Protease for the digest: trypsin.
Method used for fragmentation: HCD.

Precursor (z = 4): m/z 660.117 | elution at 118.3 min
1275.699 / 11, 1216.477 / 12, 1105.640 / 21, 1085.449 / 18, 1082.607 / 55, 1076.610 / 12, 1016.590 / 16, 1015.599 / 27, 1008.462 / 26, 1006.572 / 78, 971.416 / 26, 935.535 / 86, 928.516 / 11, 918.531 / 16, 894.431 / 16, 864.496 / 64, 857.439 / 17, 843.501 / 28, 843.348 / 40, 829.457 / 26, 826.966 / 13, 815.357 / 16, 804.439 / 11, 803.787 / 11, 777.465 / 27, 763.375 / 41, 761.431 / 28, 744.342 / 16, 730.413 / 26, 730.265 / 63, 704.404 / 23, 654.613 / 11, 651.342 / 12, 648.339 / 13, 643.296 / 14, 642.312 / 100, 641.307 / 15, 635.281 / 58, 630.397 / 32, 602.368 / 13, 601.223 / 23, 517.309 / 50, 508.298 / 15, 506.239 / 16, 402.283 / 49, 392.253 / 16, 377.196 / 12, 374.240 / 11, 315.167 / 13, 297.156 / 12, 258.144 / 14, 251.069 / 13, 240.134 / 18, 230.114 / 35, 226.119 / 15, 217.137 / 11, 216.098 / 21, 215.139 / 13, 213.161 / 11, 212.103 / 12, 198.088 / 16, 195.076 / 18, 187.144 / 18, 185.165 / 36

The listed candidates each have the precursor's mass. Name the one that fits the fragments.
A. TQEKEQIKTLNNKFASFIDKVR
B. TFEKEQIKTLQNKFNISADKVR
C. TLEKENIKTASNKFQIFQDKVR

A fits best.

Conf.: near certain, 99%
Ion assignments:
* 212.103 = b_2-H2O
* 230.114 = b_2
* 402.283 = y_3
* 517.309 = y_4
* 630.397 = y_5
* 744.342 = b_6
* 777.465 = y_6
* 826.966 = y_14(2+)
* 857.439 = b_7
* 864.496 = y_7
* 935.535 = y_8
* 1082.607 = y_9